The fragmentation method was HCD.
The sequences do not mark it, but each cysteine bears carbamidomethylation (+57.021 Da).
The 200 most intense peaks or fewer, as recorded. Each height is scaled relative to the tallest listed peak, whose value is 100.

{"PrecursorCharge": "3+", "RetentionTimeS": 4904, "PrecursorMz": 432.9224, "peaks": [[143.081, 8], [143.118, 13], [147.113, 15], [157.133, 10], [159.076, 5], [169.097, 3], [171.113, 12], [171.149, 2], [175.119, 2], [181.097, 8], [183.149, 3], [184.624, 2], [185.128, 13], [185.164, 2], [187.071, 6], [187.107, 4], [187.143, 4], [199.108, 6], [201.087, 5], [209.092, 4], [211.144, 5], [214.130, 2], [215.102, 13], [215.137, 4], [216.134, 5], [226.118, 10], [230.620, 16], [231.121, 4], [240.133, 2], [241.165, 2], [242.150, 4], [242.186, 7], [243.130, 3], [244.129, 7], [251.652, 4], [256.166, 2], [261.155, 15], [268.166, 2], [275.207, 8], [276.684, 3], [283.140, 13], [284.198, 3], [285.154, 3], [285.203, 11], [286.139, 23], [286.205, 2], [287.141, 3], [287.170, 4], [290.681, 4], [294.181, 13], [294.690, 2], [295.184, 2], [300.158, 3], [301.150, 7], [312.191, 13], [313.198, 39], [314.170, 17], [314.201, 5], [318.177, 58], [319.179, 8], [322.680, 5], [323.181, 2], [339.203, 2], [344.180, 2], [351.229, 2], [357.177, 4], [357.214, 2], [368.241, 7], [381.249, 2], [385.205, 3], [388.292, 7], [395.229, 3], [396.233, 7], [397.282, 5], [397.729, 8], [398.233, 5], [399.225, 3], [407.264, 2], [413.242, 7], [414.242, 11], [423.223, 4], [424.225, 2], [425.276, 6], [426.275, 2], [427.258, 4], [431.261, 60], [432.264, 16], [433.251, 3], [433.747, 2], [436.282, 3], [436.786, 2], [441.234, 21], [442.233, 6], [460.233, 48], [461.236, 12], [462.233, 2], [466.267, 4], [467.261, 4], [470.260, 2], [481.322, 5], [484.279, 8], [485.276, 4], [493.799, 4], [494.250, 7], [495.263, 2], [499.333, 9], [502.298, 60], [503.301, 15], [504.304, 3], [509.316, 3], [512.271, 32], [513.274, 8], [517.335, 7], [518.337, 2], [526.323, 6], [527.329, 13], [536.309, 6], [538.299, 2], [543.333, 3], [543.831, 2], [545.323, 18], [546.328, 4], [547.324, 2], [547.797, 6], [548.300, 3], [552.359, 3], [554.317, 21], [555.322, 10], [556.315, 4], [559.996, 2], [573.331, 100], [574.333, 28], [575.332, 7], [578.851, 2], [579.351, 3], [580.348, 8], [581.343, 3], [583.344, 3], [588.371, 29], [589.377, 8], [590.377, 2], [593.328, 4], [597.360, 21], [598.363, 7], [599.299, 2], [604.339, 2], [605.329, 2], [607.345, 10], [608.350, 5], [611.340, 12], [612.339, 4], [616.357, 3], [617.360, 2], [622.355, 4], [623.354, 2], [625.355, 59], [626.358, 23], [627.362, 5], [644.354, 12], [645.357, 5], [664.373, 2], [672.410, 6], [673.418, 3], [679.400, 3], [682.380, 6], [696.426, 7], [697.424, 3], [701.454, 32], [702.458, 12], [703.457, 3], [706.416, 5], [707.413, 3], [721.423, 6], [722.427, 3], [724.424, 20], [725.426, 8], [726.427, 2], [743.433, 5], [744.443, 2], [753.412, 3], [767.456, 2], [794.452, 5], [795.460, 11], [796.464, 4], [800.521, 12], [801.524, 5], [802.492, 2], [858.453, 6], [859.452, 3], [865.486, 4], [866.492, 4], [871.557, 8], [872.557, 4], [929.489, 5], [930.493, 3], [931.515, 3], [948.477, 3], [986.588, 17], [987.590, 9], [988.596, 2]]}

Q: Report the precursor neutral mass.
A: A neutral mass of 1295.745 Da follows from (m/z − 1.00728) × 3.

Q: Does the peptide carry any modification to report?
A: None.

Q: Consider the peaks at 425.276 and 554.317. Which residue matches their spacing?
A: The step is 129.041; glutamate (E) has residue mass 129.043 and matches it.

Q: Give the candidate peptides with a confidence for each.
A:
#1 LPTLEAVAALGNK (prob. 0.99)

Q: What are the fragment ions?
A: 143.081 is AA internal, 143.118 is AV-CO internal, 147.113 is y1, 157.133 is AL-CO internal, 171.113 is AV internal, 181.097 is PT-H2O internal, 183.149 is a2, 185.128 is AL internal, 187.143 is TL-CO internal, 199.108 is PT internal, 201.087 is EA internal, 211.144 is b2, 215.137 is TL internal, 216.134 is y4++, 242.150 is AVA internal, 244.129 is y2-NH3, 251.652 is y5++, 256.166 is AAL internal, 261.155 is y2, 284.198 is a3, 285.154 is LGN internal, 287.170 is y6++, 294.181 is b3-H2O, 295.184 is b3-H2O iso1, 301.150 is y3-NH3, 312.191 is b3, 314.170 is LEA internal, 318.177 is y3, 319.179 is y3 iso1, 344.180 is TLE internal, 395.229 is y12+++, 397.282 is a4, 407.264 is b4-H2O, 413.242 is LEAV internal, 425.276 is b4, 431.261 is y4, 432.264 is y4 iso1, 441.234 is PTLE internal, 442.233 is PTLE internal iso1, 484.279 is y10-H2O++, 502.298 is y5, 503.301 is y5 iso1, 504.304 is y5 iso2, 512.271 is PTLEA internal, 513.274 is PTLEA internal iso1, 526.323 is a5, 536.309 is b5-H2O, 554.317 is b5, 555.322 is b5 iso1, 573.331 is y6, 574.333 is y6 iso1, 575.332 is y6 iso2, 597.360 is a6, 598.363 is a6 iso1, 607.345 is b6-H2O, 608.350 is b6-H2O iso1, 611.340 is PTLEAV internal, 612.339 is PTLEAV internal iso1, 625.355 is b6, 626.358 is b6 iso1, 627.362 is b6 iso2, 672.410 is y7, 673.418 is y7 iso1, 696.426 is a7, 697.424 is a7 iso1, 706.416 is b7-H2O, 707.413 is b7-H2O iso1, 724.424 is b7, 725.426 is b7 iso1, 726.427 is b7 iso2, 743.433 is y8, 744.443 is y8 iso1, 795.460 is b8, 796.464 is b8 iso1, 866.492 is b9